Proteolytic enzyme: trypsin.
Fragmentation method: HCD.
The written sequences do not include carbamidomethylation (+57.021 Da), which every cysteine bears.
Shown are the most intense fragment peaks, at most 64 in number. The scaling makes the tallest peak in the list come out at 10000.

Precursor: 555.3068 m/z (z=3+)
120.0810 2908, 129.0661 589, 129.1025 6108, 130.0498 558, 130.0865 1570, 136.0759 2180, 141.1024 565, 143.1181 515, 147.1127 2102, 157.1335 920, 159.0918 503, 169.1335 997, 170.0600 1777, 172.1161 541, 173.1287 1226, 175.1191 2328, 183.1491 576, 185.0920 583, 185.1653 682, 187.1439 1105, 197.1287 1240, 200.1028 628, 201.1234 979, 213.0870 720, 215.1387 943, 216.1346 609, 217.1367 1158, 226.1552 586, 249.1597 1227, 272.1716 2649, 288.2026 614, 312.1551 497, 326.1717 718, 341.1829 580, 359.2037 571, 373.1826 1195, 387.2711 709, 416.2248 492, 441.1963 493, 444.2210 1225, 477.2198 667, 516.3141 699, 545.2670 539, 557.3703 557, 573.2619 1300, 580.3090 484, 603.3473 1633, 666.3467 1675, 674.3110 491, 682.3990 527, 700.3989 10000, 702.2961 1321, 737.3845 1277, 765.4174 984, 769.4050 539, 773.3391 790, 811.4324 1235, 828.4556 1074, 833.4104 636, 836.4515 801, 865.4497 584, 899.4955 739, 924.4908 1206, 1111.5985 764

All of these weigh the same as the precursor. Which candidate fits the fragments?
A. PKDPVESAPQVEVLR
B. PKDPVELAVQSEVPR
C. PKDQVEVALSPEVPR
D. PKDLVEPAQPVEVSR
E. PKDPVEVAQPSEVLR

E
Matching the b and y ions to the spectrum gives 7 for A, 5 for B, 4 for C, 3 for D and 13 for E.

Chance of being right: 99%
Fragment annotation: y1 175.1191; y2 288.2026; y3 387.2711; y4 516.3141; y5 603.3473; y6 700.3989; y7 828.4556; y8 899.4955; b2 226.1552; b3 341.1829; b6 666.3467; b7 765.4174; b8 836.4515; y7-NH3 811.4324; internal DPV 312.1551; internal PVE 326.1717; internal DPVE 441.1963
Probably co-isolated: RSEAEEAITSFNGHKPPGSSEPITVK/5 at m/z 554.48, with y1 147.1127; b3 373.1826; b4 444.2210; y5 557.3703; b5 573.2619; b7 773.3391; y11 1111.5985